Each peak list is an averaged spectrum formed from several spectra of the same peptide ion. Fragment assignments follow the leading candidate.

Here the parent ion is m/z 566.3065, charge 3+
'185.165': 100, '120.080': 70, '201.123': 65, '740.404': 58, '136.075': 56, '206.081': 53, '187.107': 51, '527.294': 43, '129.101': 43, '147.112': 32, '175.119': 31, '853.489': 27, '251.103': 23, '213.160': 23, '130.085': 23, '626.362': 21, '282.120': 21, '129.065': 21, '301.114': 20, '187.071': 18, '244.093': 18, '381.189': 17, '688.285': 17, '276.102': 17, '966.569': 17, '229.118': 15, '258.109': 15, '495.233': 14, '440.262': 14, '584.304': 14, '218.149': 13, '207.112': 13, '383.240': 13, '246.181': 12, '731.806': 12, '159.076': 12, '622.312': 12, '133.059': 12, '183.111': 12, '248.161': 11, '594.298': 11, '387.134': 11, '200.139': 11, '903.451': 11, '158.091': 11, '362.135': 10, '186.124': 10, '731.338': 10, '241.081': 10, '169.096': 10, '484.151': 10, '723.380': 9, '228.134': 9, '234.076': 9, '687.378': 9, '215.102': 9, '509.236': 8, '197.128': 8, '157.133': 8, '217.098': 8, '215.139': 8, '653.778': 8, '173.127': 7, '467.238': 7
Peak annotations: 147.112 y1 +K | 246.181 y2 +V | 383.240 y3 +H | 440.262 y4 +G | 527.294 y5 +S | 626.362 y6 +V | 740.404 y7 +N | 853.489 y8 +L | 966.569 y9 +L | 213.160 b2 +LV | 584.304 b6 | 731.338 b7 +M[Oxidation] | 129.101 y1-H2O | 130.085 y1-NH3 | 723.380 y7-NH3 | 185.165 a2 | 276.102 internal GAM[Oxidation] | 282.120 internal SGH | 301.114 internal DQG | 381.189 internal VSGH
Match: LVDQGAM[Oxidation]LLNVSGHVK
Confidence: 99%
Molecular formula: C73H125N21O23S
Monoisotopic mass: 1695.8978 Da
Source protein: Protein-glutamine gamma-glutamyltransferase K (TGM1, P22735)
Residues: 659-674
Residues the ladder does not order: L1-V2, D3-A6

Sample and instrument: Organism(s): Homo sapiens. Fragmentation: HCD.